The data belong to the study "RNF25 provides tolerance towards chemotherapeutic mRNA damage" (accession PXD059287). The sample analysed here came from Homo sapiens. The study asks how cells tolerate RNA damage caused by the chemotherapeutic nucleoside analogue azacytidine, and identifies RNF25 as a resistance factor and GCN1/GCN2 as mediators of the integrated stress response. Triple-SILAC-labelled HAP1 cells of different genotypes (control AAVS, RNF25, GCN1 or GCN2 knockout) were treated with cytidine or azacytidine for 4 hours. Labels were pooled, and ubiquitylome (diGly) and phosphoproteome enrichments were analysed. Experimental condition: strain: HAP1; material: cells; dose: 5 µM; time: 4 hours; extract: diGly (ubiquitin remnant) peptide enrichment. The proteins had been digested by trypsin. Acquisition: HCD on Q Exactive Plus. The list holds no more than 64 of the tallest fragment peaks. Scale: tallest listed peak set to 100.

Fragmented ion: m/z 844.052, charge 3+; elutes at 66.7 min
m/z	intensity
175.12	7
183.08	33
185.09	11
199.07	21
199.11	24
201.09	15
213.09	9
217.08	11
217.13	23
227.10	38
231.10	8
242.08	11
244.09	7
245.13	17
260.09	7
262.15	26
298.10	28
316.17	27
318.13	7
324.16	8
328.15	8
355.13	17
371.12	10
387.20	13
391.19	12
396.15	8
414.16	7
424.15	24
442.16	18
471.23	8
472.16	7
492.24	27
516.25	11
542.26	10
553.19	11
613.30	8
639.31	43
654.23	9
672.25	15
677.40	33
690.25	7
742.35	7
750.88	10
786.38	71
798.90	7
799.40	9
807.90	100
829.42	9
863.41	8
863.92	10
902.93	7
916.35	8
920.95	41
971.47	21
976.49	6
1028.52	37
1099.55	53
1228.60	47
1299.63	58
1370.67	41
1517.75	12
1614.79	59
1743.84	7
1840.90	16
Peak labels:
- y1, 175.12
- b2-H2O, 183.08
- internal SE-H2O, 199.07
- internal TP, 199.11
- b2, 201.09
- internal ET-H2O, 213.09
- internal SE, 217.08
- internal PF-CO, 217.13
- internal PE, 227.10
- internal ET, 231.10
- internal DGS-H2O, 242.08
- internal ADG, 244.09
- internal PF, 245.13
- internal DGS, 260.09
- y2, 262.15
- b3-H2O, 298.10
- internal PFA, 316.17
- internal SET, 318.13
- internal PEP, 324.16
- internal ETP, 328.15
- b4-H2O, 355.13
- internal PFAA, 387.20
- y3, 391.19
- b5-H2O, 442.16
- internal PEPF, 471.23
- y4, 492.24
- internal PFAAE, 516.25
- internal PEPFA, 542.26
- internal PEPFAA, 613.30
- y5, 639.31
- b7-H2O, 672.25
- b7, 690.25
- y6, 786.38
- y13-H2O^2+, 798.90
- y13-H2O^2+ M+1, 799.40
- y13^2+, 807.90
- y14-H2O^2+, 863.41
- b9, 916.35
- y15^2+, 920.95
- y16^2+, 971.47
- y7, 1028.52
- y8, 1099.55
- y9, 1228.60
- y10, 1299.63
- y11, 1370.67
- y12, 1517.75
- y13, 1614.79
- y14, 1743.84
- y15, 1840.90
Assignment: EADGSETPEPFAAEAK[GG]FFTESR
Confidence in the match: very strong, 99%
Alternatives: none found
PTMs: a diglycine remnant of ubiquitin on K16; Molecular formula: C110H160N28O41; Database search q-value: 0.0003; Taxon: Homo sapiens; Neutral mass: 2529.134 Da; Residues whose order the peaks leave open: E1-A2, D3-E6